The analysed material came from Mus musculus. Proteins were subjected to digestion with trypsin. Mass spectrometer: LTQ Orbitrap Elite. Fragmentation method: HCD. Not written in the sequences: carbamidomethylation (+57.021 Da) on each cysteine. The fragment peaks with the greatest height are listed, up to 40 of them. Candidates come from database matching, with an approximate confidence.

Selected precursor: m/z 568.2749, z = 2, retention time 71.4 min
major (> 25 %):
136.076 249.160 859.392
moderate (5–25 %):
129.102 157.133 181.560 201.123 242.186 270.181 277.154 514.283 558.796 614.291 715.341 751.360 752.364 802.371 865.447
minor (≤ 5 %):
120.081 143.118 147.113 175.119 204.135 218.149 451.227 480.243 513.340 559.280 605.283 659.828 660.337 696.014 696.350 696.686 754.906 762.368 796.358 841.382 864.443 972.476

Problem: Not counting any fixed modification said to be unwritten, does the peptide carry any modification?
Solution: No, nothing to report.

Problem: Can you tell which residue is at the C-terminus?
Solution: Arginine, R.

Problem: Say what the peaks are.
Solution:
ion	m/z
y1	175.119
y3	451.227
y4	614.291
y5	715.341
y6	802.371
y7	859.392
y8	972.476
b2	277.154
y7-H2O	841.382
a2	249.160
imm. F	120.081
imm. Y	136.076

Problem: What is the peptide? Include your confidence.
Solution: YIGSTYFER
Confidence in the match: 99%

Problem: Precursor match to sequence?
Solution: The calculated m/z is 568.2746, so the error is +0.6 ppm.